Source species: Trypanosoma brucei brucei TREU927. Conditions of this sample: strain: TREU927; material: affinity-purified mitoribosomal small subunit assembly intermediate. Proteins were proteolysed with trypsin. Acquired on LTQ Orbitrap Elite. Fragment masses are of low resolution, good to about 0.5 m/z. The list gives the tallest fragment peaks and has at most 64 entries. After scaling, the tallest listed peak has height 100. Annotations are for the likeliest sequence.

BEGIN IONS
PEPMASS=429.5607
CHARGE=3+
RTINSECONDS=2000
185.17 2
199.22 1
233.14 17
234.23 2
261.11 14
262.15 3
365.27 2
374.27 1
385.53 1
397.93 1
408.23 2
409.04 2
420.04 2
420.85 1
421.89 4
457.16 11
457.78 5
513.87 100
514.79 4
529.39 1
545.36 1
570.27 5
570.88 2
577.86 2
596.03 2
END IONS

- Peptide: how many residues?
  Residues: 11.

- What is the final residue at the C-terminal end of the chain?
  R = arginine.

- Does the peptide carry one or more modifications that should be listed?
  The answer is no.

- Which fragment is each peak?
  y(7)++ (421.89); y(8)++ +A (457.16); y(9)++ +L (513.87); y(10)++ +L (570.27); b(2)+ +FL (261.11); a(2)+ (233.14)

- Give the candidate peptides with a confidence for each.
  - FLLALGDHNMR - confident, 99%

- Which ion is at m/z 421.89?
  Peak m/z 421.89 -> y(7)++: the last 7 residues (LGDHNMR), charge 2+.

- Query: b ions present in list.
  b2.